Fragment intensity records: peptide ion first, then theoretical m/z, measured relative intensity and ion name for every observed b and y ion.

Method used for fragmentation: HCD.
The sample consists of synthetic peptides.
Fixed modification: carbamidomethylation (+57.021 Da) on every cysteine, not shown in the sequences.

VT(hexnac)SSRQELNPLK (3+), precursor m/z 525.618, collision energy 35
147.113   55 [y1]; 260.197   14 [y2]; 357.250   100 [y3]; 471.293   12 [y4]
542.809   6 [y9++]; 584.377   8 [y5]; 586.325   17 [y10++]; 713.419   2 [y6]
1084.611   4 [y9]; 1171.643   13 [y10]

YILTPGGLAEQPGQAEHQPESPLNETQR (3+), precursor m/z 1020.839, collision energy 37
175.119   13 [y1]; 277.155   100 [b2]; 303.178   5 [y2]; 390.239   15 [b3]
404.225   13 [y3]; 429.227   1 [y7++]; 491.286   9 [b4]; 533.268   5 [y4]
537.265   1 [y9++]; 647.311   8 [y5]; 718.350   2 [y12++]; 760.395   2 [y6]
857.448   25 [y7]; 910.930   2 [y16++]; 944.480   23 [y8]; 959.456   19 [y17++]
1073.522   5 [y9]; 1088.007   2 [y19++]; 1123.525   3 [y20++]; 1170.575   95 [y10]
1208.578   2 [y22++]; 1237.089   2 [y23++]; 1285.615   8 [y24++]; 1298.634   13 [y11]
1435.692   12 [y12]; 1564.735   4 [y13]; 1635.772   4 [y14]; 1820.852   1 [y16]
1917.905   9 [y17]

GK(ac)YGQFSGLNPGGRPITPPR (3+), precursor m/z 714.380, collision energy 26
228.134   53 [b2]; 391.198   14 [b3]; 448.219   4 [b4]; 524.307   18 [y10++]
576.278   4 [b5]; 581.328   10 [y11++]; 637.870   4 [y12++]; 666.381   24 [y13++]
680.409   3 [y6]; 709.897   56 [y14++]; 723.346   4 [b6]; 783.431   64 [y15++]
847.460   21 [y16++]; 875.971   87 [y17++]; 957.503   100 [y18++]

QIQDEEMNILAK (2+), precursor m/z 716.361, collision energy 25
147.113   24 [y1]; 218.150   33 [y2]; 242.150   43 [b2]; 331.234   33 [y3]
370.208   5 [b3]; 444.318   5 [y4]; 558.361   24 [y5]; 595.790   24 [y10++]
689.401   48 [y6]; 818.444   48 [y7]; 947.487   29 [y8]; 1062.514   90 [y9]
1190.572   100 [y10]

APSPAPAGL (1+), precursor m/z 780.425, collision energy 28
169.097   15 [b2]; 256.129   10 [b3]; 260.160   2 [y3]; 353.182   15 [b4]
357.213   100 [y4]; 424.219   51 [b5]; 428.250   6 [y5]; 521.272   4 [b6]
525.303   71 [y6]; 592.309   15 [b7]; 612.335   16 [y7]; 649.330   7 [b8]
709.388   10 [y8]

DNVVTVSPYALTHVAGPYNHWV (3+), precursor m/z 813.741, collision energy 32
118.086   4 [y1]; 230.077   100 [b2]; 304.166   4 [y2]; 329.146   47 [b3]
428.214   7 [b4]; 441.224   6 [y3]; 529.262   3 [b5]; 555.267   2 [y4]
697.354   4 [y12++]; 699.357   1 [b13++]; 715.362   2 [b7]; 718.331   2 [y5]
732.873   3 [y13++]; 815.383   5 [y6]; 862.931   15 [y15++]; 872.405   8 [y7]
906.447   13 [y16++]; 943.442   9 [y8]; 955.981   5 [y17++]; 1006.505   9 [y18++]
1042.510   5 [y9]; 1056.039   5 [y19++]; 1179.569   5 [y10]; 1280.617   3 [y11]

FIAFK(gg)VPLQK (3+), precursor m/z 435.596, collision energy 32
147.113   8 [y1]; 243.158   12 [y4++]; 261.160   26 [b2]; 275.171   18 [y2]
332.197   12 [b3]; 388.255   12 [y3]; 413.761   3 [y6++]; 479.265   2 [b4]
485.308   100 [y4]; 487.295   8 [y7++]; 522.814   1 [y8++]; 584.377   22 [y5]
721.403   3 [b5]; 826.515   8 [y6]; 973.583   1 [y7]

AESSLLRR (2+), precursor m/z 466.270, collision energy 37
175.119   100 [y1]; 201.087   58 [b2]; 279.198   4 [y4++]; 288.119   7 [b3]
322.714   7 [y5++]; 366.230   62 [y6++]; 375.151   2 [b4]; 430.751   19 [y7++]
444.304   5 [y3]; 644.420   4 [y5]; 731.452   14 [y6]; 757.420   12 [b7]

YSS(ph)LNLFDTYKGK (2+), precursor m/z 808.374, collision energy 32
147.113   13 [y1]; 204.134   30 [y2]; 332.229   28 [y3]; 495.293   18 [y4]
596.340   32 [y5]; 711.367   36 [y6]; 858.436   100 [y7]; 971.520   39 [y8]
1085.563   58 [y9]; 1198.647   12 [y10]; 1365.645   10 [y11]

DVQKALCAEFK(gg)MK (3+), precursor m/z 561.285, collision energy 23
147.113   7 [y1]; 215.103   32 [b2]; 278.153   9 [y2]; 334.183   11 [y4++]
343.161   9 [b3]; 398.705   4 [y5++]; 408.208   20 [b7++]; 434.223   5 [y6++]
443.726   15 [b8++]; 508.247   12 [b9++]; 514.239   16 [y7++]; 520.291   25 [y3]
542.293   16 [b5]; 570.781   5 [y8++]; 655.377   19 [b6]; 667.360   49 [y4]
670.347   23 [y10++]; 734.376   100 [y11++]; 796.402   33 [y5]; 815.408   11 [b7]
867.439   29 [y6]; 886.445   13 [b8]; 1015.488   10 [b9]

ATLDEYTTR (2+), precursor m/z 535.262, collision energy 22
173.092   83 [b2]; 175.119   5 [y1]; 276.167   10 [y2]; 286.176   5 [b3]
377.214   25 [y3]; 401.203   19 [b4]; 449.219   100 [y7++]; 499.743   37 [y8++]
530.246   11 [b5]; 540.278   47 [y4]; 669.320   38 [y5]; 693.309   3 [b6]
784.347   98 [y6]; 794.357   1 [b7]; 897.431   83 [y7]; 998.479   3 [y8]

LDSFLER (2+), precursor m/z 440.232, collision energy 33
175.119   32 [y1]; 229.118   30 [b2]; 304.162   9 [y2]; 316.150   4 [b3]
417.246   27 [y3]; 564.314   19 [y4]; 651.346   100 [y5]; 766.373   65 [y6]

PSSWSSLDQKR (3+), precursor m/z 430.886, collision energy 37
175.119   67 [y1]; 185.092   15 [b2]; 216.140   3 [y3++]; 272.124   13 [b3]
273.653   4 [y4++]; 303.214   18 [y2]; 330.195   5 [y5++]; 373.711   4 [y6++]
417.227   5 [y7++]; 431.272   88 [y3]; 458.203   4 [b4]; 546.299   78 [y4]
659.383   31 [y5]; 746.416   54 [y6]; 833.448   100 [y7]; 1019.527   10 [y8]